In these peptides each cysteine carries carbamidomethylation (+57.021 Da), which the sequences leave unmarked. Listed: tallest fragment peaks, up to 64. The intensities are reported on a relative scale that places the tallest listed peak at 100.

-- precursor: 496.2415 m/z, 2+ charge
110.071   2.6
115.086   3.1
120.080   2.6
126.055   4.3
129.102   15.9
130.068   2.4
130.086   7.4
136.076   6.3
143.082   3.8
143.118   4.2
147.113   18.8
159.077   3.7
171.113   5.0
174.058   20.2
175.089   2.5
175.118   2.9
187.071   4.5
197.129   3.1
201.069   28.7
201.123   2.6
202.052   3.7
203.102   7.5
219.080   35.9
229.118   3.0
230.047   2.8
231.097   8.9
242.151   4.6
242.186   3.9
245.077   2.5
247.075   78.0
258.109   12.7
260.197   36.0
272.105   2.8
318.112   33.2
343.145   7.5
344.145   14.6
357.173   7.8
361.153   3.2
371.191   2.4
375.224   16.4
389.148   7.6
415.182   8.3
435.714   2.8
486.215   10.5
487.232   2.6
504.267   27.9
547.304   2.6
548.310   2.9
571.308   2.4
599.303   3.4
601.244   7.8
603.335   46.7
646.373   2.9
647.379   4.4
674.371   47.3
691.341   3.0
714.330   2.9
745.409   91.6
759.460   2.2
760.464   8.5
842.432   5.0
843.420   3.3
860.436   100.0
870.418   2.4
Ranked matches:
#1 MDAAVEDLK	confident
Modified residues: none
Elemental formula: C41H70N10O16S
Theoretical neutral mass: 990.4692 Da
Matched intensity: 79%
Order not fixed by the main ion series: none
Ions assigned: y8 = 860.436, y7 = 745.409, b2 = 247.075, y6 = 674.371, y5 = 603.335, y2 = 260.197, a2 = 219.080, b3 = 318.112, y4 = 504.267, y1 = 147.113, y3 = 375.224, y1-H2O = 129.102, int(VED) = 344.145, int(DAA) = 258.109, int(AVED) = 415.182, b4 = 389.148, y1-NH3 = 130.086, int(AV) = 171.113, y8-H2O = 842.432, int(AAV) = 242.151, int(DA) = 187.071, int(AV-CO) = 143.118, y2-H2O = 242.186, int(AA) = 143.082, int(DA-CO) = 159.077, a4 = 361.153, int(AA-CO) = 115.086, int(VE) = 229.118, int(VE-CO) = 201.123, prec-H2O²⁺ = 487.232, int(ED) = 245.077, int(AAVE) = 371.191

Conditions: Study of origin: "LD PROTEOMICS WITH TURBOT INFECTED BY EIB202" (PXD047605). Origin (species): Scophthalmus maximus. Experimental condition: material: liver lipid droplets; time: 48 hours post-injection; treatment: PBS injection (control). The proteins were cleaved with trypsin. Recorded with HCD fragmentation (instrument: Q Exactive HF).